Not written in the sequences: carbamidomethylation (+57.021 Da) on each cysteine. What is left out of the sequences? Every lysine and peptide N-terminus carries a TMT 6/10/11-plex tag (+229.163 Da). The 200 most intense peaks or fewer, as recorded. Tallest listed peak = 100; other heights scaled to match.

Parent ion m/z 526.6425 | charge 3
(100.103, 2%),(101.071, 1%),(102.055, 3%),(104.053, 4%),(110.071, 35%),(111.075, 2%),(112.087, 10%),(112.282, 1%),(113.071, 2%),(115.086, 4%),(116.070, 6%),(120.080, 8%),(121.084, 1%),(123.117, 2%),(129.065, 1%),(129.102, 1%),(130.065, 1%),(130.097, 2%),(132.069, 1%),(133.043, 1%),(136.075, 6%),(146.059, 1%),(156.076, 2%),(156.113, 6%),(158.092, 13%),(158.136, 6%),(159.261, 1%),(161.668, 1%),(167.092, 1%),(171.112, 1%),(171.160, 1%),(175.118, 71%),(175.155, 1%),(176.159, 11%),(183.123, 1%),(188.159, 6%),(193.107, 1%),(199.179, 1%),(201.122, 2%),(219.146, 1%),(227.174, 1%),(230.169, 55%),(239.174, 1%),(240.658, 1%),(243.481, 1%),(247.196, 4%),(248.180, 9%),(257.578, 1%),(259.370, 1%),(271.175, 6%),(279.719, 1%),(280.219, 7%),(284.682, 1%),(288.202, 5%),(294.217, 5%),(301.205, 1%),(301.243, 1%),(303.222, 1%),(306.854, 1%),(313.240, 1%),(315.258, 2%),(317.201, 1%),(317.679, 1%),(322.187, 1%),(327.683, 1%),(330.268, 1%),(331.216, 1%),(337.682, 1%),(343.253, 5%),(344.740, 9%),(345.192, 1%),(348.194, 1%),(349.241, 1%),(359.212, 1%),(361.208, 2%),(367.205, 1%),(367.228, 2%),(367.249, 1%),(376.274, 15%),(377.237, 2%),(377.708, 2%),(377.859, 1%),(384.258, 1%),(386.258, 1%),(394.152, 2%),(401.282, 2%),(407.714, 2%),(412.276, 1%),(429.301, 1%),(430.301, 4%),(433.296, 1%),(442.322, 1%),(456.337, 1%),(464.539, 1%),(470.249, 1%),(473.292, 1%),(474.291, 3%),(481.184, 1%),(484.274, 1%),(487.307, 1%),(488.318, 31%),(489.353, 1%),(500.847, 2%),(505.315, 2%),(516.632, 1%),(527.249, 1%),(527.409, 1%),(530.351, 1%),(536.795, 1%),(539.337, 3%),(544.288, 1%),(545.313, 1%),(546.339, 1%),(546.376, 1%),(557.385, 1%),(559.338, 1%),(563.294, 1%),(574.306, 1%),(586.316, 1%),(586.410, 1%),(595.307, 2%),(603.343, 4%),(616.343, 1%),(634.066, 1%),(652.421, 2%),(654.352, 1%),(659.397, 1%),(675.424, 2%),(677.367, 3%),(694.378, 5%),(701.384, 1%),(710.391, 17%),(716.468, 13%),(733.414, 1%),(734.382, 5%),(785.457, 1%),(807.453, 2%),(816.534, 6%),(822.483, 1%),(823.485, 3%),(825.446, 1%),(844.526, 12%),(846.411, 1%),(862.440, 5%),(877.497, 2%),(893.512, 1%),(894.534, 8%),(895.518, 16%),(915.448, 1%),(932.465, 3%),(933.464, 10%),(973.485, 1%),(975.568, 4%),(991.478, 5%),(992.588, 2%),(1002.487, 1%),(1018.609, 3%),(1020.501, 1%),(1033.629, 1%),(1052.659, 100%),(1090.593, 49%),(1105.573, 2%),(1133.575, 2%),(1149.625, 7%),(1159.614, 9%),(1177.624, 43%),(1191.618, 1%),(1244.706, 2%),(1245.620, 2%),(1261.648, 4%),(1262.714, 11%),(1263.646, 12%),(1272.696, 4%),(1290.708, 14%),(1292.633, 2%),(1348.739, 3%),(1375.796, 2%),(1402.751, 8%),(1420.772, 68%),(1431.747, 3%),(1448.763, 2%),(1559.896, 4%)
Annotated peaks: 175.12 = y1 +R, 288.20 = y2 +L, 401.28 = y3 +L, 488.32 = y4 +S, 603.34 = y5 +D, 734.38 = y6 +M, 862.44 = y7 +Q, 991.48 = y8 +E, 294.22 = b1^2+ +K, 716.47 = b2 +E, 844.53 = b3 +Q, 975.57 = b4 +M, 1090.59 = b5 +D, 1177.62 = b6 +S, 1290.71 = b7 +L, 158.09 = y1-17, 271.18 = y2-17, 384.26 = y3-17, 586.32 = y5-17, 536.80 = b5-18^2+, 1159.61 = b6-18, 1272.70 = b7-18, 816.53 = a3, 1149.63 = a6, 1262.71 = a7, 101.07 = imm Q, 102.06 = imm E, 104.05 = imm M, 112.09 = imm R-17, 230.17 = tag ion
Likeliest peptide: KEQMDSLLR (prob. 99%)
Mods: only the fixed ones | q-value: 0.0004 | Source protein: Uncharacterized protein (NEMVEDRAFT_v1g202784, A7RVK8) | Location: 503-511 | Organism: Nematostella vectensis

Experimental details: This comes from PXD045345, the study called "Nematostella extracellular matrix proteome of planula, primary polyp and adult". This sample is of Nematostella vectensis origin. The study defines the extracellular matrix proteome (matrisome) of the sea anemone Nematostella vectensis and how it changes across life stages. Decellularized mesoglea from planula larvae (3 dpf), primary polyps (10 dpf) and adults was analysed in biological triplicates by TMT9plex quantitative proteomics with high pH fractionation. enzyme=trypsin. Instrument of acquisition: Q Exactive.